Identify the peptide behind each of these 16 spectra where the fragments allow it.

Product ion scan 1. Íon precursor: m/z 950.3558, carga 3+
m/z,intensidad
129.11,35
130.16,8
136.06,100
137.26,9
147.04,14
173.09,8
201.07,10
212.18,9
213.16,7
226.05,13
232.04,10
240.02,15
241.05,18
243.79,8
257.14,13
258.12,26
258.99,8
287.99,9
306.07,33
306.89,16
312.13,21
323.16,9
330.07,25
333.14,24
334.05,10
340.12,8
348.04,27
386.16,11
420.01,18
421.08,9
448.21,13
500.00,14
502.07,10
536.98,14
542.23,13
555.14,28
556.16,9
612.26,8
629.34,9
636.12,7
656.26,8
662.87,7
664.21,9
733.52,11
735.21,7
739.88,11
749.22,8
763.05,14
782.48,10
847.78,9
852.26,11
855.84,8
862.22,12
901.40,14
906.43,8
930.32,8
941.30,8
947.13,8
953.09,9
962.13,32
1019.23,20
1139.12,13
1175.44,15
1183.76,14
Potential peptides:
* GAQEAEENPDADREFDDES[Phospho]SEDGEK, probability 85%
* GAQEAEENPDADREFDDESS[Phospho]EDGEK, probability 15%
Molecular formula: C109H162N31O57P | Monoisotopic mass: 2848.0468 Da | Taxon: Mus musculus
Annotation under the best match: 147.04: y1, 333.14: y3, 448.21: y4, 664.21: y6, 257.14: b3, 386.16: b4, 258.12: y2-H2O, 862.22: y8-H3PO4, 763.05: y13-H3PO4++, 855.84: y15-H3PO4++, 240.02: b3-NH3, 129.11: b2 or y1-H2O, 962.13: y16++ or y17-H3PO4++

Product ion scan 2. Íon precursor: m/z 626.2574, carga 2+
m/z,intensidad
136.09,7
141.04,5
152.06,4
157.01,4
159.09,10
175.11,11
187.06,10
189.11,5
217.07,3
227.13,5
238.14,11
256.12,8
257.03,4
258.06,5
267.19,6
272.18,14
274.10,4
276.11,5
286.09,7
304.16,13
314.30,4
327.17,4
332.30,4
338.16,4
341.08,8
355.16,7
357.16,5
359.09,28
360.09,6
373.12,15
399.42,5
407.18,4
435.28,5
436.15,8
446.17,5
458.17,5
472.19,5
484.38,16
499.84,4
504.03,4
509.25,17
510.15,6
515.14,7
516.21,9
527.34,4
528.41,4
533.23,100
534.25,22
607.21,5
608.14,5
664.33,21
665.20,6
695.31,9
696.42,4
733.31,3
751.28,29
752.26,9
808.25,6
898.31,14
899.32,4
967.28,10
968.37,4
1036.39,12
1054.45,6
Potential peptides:
* VSS[Phospho]FSMPSSSR, probability 95%
Molecular formula: C48H79N14O21PS | Monoisotopic mass: 1250.5003 Da | Taxon: Mus musculus
Annotation: 175.11: y1, 436.15: y4, 533.23: y5, 267.19: y5++, 664.33: y6, 751.28: y7, 898.31: y8, 187.06: b2, 157.01: y1-H2O, 515.14: y5-H2O, 516.21: y5-NH3, 733.31: y7-H2O, 967.28: y9-H3PO4, 484.38: y9-H3PO4++, 1054.45: y10-H3PO4, 256.12: b3-H3PO4, 159.09: a2, 534.25: y5 isotope, 665.20: y6 isotope, 752.26: y7 isotope, 899.32: y8 isotope, 968.37: y9-H3PO4 isotope

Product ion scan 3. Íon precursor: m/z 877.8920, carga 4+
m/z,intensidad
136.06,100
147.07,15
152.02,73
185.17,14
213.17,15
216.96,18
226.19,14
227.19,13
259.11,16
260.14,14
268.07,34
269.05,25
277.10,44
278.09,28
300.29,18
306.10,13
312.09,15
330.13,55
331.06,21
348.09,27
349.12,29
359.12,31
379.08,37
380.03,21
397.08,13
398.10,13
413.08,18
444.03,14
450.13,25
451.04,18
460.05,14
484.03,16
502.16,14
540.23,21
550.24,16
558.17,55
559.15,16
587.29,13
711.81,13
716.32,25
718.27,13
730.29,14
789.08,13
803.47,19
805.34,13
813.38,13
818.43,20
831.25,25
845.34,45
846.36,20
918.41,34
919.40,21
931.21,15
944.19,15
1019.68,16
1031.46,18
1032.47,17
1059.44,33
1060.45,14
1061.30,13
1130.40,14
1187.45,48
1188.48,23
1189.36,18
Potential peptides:
* REESPMDVDQPS[Phospho]PSAQDTQSIVISDGTPQGEK, probability 80%
* REESPMDVDQPSPS[Phospho]AQDTQSIVISDGTPQGEK, probability 15%
Taxon: Mus musculus
Annotation under the best match: 147.07: y1, 558.17: y5, 330.13: y6++, 716.32: y7, 359.12: y7++, 831.25: y8, 918.41: y9, 1031.46: y10, 1130.40: y11, 502.16: b4, 300.29: b5++, 730.29: b6, 845.34: b7, 1059.44: b9, 1187.45: b10, 818.43: b14++, 259.11: y2-NH3, 540.23: y5-H2O, 813.38: y8-H2O, 268.07: b2-H2O, 559.15: y5 isotope, 846.36: b7 isotope, 919.40: y9 isotope, 1060.45: b9 isotope, 1188.48: b10 isotope

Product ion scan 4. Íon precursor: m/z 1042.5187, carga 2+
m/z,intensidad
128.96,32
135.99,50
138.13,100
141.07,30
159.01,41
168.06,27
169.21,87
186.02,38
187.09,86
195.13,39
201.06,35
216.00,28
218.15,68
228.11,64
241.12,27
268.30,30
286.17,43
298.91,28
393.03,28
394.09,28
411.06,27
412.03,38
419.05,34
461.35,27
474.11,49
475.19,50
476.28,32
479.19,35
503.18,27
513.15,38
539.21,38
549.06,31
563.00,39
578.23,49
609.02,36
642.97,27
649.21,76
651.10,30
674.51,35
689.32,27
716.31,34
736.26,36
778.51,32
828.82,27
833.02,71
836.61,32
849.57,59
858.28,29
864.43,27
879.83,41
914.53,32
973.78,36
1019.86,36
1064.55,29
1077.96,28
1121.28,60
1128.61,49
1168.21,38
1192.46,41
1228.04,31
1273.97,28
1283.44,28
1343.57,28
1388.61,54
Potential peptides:
* SVVQTT[Phospho]PVAGSQSLSSGTVAK, probability 75%
* SVVQT[Phospho]TPVAGSQSLSSGTVAK, probability 20%
Taxon: Mus musculus
Annotation under the best match: 218.15: y2, 475.19: y5, 649.21: y7, 849.57: y9, 1064.55: y11, 1121.28: y12, 1192.46: y13, 1388.61: y15, 187.09: b2, 286.17: b3, 128.96: y1-H2O, 159.01: a2, 864.43: a8

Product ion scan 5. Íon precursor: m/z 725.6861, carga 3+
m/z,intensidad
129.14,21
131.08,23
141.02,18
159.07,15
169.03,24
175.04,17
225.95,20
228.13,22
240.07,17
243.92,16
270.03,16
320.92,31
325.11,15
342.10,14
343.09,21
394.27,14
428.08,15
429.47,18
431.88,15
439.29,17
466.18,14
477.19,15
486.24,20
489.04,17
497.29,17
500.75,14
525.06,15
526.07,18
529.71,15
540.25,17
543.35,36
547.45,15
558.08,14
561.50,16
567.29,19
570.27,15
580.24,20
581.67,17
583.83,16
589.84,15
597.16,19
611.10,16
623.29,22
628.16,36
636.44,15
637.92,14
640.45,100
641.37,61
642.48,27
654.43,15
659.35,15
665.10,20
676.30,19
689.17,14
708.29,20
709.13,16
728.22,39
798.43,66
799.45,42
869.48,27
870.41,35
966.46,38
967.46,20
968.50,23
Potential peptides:
* SAS[Phospho]DINLKGDQPAASPGPTLR, probability 80%
* S[Phospho]ASDINLKGDQPAASPGPTLR, probability 20%
Taxon: Mus musculus
Annotation under the best match: 175.04: y1, 486.24: y4, 543.35: y5, 640.45: y6, 320.92: y6++, 798.43: y8, 869.48: y9, 159.07: b2, 141.02: b2-H2O, 228.13: b3-H3PO4, 343.09: b4-H3PO4, 570.27: b6-H3PO4, 131.08: a2, 966.46: b9 or y10, 799.45: y8 isotope

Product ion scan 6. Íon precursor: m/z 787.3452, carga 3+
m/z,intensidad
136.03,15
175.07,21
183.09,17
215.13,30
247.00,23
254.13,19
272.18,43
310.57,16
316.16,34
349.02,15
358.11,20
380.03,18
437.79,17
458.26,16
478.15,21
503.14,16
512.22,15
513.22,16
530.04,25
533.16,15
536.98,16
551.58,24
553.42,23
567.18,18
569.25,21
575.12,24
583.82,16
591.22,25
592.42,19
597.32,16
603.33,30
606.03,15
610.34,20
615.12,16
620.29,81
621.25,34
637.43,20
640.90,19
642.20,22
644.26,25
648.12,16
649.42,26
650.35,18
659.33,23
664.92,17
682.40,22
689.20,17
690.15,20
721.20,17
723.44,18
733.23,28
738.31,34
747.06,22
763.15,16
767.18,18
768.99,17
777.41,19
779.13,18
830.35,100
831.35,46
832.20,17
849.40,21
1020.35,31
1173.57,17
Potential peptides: unassigned

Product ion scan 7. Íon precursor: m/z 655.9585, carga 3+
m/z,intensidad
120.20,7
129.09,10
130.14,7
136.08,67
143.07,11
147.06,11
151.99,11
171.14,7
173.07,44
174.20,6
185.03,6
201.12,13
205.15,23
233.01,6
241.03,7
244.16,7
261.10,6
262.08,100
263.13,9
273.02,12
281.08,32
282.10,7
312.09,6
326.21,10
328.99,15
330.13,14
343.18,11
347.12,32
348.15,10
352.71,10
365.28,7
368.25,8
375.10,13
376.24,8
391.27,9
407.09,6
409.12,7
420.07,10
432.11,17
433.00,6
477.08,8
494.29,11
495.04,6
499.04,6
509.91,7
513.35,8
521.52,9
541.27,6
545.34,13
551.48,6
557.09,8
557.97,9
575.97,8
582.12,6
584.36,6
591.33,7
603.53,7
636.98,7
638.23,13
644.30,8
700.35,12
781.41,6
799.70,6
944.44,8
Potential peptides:
* SLS[Phospho]TS[Phospho]GESLYHVLGLDK, probability 35%
* SLS[Phospho]TSGES[Phospho]LYHVLGLDK, probability 20%
* S[Phospho]LSTS[Phospho]GESLYHVLGLDK, probability 15%
* SLST[Phospho]S[Phospho]GESLYHVLGLDK, probability 10%
Annotation under the best match: 147.06: y1, 262.08: y2, 375.10: y3, 432.11: y4, 545.34: y5, 644.30: y6, 781.41: y7, 391.27: y7++, 944.44: y8, 201.12: b2, 368.25: b3, 129.09: y1-H2O, 244.16: y2-H2O, 700.35: y13-H3PO4++, 173.07: a2, 347.12: b6++ or y9-H2O+++, 136.08: Imm-Y, 433.00: y4 isotope

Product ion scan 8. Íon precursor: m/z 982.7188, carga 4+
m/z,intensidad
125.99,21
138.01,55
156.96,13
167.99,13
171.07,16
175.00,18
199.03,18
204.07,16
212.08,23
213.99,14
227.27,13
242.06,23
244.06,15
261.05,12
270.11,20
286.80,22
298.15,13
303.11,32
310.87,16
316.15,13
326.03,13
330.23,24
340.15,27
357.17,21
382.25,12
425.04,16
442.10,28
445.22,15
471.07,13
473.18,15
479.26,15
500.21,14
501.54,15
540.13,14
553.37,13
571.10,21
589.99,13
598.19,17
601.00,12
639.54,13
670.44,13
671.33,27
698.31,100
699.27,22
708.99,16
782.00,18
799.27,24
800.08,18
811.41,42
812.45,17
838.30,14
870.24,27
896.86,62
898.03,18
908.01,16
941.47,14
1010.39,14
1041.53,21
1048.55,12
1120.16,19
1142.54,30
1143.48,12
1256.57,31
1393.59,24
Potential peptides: no reliable match

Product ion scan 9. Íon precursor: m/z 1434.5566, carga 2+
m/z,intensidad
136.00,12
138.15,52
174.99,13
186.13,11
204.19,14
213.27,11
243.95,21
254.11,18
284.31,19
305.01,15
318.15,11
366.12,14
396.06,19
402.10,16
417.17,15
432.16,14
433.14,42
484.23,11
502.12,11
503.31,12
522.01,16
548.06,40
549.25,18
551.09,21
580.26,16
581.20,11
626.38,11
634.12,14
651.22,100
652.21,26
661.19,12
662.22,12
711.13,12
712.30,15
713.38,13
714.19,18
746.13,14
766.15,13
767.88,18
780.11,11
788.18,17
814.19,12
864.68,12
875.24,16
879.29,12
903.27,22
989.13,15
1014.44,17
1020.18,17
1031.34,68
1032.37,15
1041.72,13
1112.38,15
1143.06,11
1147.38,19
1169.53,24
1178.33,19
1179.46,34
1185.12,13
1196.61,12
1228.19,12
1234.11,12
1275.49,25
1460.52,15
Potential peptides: no confident match

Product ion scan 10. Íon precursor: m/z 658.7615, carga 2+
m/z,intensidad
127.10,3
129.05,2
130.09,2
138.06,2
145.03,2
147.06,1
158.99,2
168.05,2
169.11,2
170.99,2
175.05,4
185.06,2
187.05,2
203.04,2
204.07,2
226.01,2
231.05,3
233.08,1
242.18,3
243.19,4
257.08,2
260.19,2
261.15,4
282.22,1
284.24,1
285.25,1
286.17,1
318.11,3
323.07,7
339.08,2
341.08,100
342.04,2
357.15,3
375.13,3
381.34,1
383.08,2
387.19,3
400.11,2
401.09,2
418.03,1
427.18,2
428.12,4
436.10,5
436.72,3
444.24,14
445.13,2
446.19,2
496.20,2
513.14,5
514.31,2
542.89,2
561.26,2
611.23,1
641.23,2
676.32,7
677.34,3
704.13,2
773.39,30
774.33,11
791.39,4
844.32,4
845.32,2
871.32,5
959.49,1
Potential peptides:
* GSDDAPYS[Phospho]PTAR, probability 99%
Molecular formula: C51H78N15O24P | Monoisotopic mass: 1315.5082 Da | Taxon: Mus musculus
Annotation: 175.05: y1, 444.24: y4, 774.33: y6, 871.32: y7, 145.03: b2, 260.19: b3, 375.13: b4, 446.19: b5, 513.14: y5-H3PO4, 676.32: y6-H3PO4, 773.39: y7-H3PO4, 387.19: y7-H3PO4++, 844.32: y8-H3PO4, 959.49: y9-H3PO4, 127.10: b2-H2O, 242.18: b3-H2O, 357.15: b4-H2O, 428.12: b5-H2O, 445.13: y4 isotope, 514.31: y5-H3PO4 isotope, 677.34: y6-H3PO4 isotope, 845.32: y8-H3PO4 isotope

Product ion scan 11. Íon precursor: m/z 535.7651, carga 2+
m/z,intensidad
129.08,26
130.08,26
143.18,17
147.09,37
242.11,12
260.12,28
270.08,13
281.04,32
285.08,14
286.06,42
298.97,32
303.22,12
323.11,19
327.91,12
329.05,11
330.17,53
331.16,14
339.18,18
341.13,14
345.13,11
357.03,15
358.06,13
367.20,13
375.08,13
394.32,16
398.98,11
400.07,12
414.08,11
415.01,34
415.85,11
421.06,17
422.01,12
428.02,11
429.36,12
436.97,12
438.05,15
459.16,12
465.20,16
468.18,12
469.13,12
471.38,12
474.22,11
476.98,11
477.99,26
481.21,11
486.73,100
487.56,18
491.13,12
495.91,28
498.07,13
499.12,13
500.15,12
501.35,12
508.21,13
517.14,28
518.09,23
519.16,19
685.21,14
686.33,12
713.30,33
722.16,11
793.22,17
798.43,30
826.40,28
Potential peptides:
* RLSES[Phospho]SALK, probability 40%
* RLSESS[Phospho]ALK, probability 35%
* RLS[Phospho]ESSALK, probability 25%
Taxon: Mus musculus
Annotation under the best match: 147.09: y1, 260.12: y2, 270.08: b2, 339.18: b3-H2O, 468.18: b4-H2O, 713.30: b7-H3PO4, 793.22: b7-H2O, 826.40: b8-H3PO4, 129.08: a1 or y1-H2O, 242.11: a2 or y2-H2O, 486.73: precursor-H3PO4++

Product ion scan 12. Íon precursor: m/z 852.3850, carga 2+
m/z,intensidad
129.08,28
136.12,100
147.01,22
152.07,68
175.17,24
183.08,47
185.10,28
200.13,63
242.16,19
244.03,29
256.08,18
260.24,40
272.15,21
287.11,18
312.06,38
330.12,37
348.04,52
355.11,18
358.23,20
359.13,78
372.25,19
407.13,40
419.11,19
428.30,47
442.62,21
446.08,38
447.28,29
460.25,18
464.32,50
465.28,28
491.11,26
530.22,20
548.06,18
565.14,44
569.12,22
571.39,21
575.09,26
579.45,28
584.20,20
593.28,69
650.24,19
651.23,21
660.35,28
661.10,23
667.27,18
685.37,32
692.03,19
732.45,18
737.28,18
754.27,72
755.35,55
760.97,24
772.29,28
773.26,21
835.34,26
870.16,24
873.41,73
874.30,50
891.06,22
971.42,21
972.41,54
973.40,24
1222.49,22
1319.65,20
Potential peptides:
* AQSPSYVTSTGVS[Phospho]PSR, probability 80%
* AQSPSYVTST[Phospho]GVSPSR, probability 10%
Taxon: Mus musculus
Annotation under the best match: 175.17: y1, 359.13: y3, 870.16: y8, 971.42: y9, 200.13: b2, 287.11: b3, 428.30: y4-H3PO4, 584.20: y6-H3PO4, 685.37: y7-H3PO4, 772.29: y8-H3PO4, 873.41: y9-H3PO4, 972.41: y10-H3PO4, 1222.49: y12-H3PO4, 1319.65: y13-H3PO4, 183.08: b2-NH3, 136.12: Imm-Y, 874.30: y9-H3PO4 isotope, 973.40: y10-H3PO4 isotope

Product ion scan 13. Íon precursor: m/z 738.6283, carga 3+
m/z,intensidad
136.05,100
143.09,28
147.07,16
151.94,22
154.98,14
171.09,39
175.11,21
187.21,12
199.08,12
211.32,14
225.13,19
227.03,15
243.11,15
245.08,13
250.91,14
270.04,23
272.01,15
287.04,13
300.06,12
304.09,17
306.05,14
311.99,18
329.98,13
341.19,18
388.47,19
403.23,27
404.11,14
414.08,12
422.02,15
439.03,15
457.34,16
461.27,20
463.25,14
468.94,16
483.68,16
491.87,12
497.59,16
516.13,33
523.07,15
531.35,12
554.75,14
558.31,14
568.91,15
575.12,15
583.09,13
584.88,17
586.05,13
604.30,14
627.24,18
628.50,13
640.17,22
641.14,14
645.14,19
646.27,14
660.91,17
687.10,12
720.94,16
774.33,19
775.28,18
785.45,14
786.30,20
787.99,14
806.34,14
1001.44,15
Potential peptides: unidentified

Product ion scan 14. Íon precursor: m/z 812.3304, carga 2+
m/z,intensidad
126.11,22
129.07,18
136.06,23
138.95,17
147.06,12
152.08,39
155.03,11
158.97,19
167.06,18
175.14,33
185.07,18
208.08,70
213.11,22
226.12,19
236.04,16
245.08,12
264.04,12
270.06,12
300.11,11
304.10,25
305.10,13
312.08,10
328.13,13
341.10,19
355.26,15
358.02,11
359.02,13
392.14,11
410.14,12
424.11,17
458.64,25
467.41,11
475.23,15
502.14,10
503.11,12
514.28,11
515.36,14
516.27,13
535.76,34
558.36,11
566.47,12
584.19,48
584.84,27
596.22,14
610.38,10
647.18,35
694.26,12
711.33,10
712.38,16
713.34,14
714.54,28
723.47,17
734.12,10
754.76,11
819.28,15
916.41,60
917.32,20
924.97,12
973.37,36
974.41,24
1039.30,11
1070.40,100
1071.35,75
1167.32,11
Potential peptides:
* DSSS[Phospho]PPGPGDLTEER, probability 90%
* DSS[Phospho]SPPGPGDLTEER, probability 5%
Molecular formula: C62H99N18O31P | Monoisotopic mass: 1622.6461 Da | Taxon: Mus musculus
Annotation under the best match: 175.14: y1, 304.10: y2, 647.18: y5, 819.28: y7, 410.14: y7++, 916.41: y8, 458.64: y8++, 973.37: y9, 1070.40: y10, 535.76: y10++, 584.19: y11++, 711.33: y13++, 754.76: y14++, 185.07: b2-H2O, 359.02: b4-H3PO4, 917.32: y8 isotope, 974.41: y9 isotope, 1071.35: y10 isotope

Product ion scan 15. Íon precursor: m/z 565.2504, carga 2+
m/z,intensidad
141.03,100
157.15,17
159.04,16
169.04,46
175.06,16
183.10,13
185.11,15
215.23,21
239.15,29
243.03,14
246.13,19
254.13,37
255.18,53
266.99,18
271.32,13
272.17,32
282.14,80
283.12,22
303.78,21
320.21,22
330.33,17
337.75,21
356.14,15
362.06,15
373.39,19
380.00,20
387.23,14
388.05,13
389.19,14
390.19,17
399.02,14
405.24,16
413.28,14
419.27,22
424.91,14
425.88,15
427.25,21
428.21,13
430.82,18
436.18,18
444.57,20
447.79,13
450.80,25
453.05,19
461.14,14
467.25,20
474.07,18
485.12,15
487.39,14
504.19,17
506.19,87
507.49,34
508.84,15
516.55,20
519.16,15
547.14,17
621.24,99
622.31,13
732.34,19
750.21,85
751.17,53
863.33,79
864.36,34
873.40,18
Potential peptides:
* S[Phospho]VLEDSFPR, probability 99%
Molecular formula: C46H73N12O19P | Monoisotopic mass: 1128.4853 Da | Taxon: Mus musculus
Annotation: 175.06: y1, 272.17: y2, 419.27: y3, 506.19: y4, 621.24: y5, 750.21: y6, 863.33: y7, 266.99: b2, 380.00: b3, 169.04: b2-H3PO4, 282.14: b3-H3PO4, 362.06: b3-H2O, 254.13: y2-H2O or y4++, 622.31: y5 isotope, 751.17: y6 isotope, 864.36: y7 isotope

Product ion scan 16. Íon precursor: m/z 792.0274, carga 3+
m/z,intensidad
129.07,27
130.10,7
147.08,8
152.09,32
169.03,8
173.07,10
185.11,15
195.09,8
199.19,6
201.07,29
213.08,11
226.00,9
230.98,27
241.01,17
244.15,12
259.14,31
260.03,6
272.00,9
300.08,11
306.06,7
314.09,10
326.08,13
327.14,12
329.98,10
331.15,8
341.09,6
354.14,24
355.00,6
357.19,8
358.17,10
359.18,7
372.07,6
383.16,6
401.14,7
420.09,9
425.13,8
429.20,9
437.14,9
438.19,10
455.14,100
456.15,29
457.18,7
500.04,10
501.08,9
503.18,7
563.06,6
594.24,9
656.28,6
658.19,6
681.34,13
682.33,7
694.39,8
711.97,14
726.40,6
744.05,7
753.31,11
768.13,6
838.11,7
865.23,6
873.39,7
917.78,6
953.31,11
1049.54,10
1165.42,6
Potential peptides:
* EELAEAEVIKDS[Phospho]PDSPEPPNK, probability 85%
* EELAEAEVIKDSPDS[Phospho]PEPPNK, probability 15%
Molecular formula: C98H157N24O42P | Monoisotopic mass: 2373.0625 Da | Taxon: Mus musculus
Annotation under the best match: 147.08: y1, 358.17: y3, 455.14: y4, 681.34: y6, 259.14: b2, 372.07: b3, 129.07: y1-H2O, 244.15: y2-NH3, 438.19: y4-NH3, 917.78: y17-H3PO4++, 241.01: b2-H2O, 354.14: b3-H2O, 425.13: b4-H2O, 230.98: a2, 1049.54: y10-H3PO4 or y19-H2O++, 355.00: b3-H2O isotope, 456.15: y4 isotope, 682.33: y6 isotope

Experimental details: Taxon: Mus musculus. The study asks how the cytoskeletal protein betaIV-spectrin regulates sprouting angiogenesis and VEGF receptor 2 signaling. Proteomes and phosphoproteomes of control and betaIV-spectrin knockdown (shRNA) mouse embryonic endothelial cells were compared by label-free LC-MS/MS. The mass spectrometer was Orbitrap Fusion Lumos. Fragment tolerance: 0.5 m/z.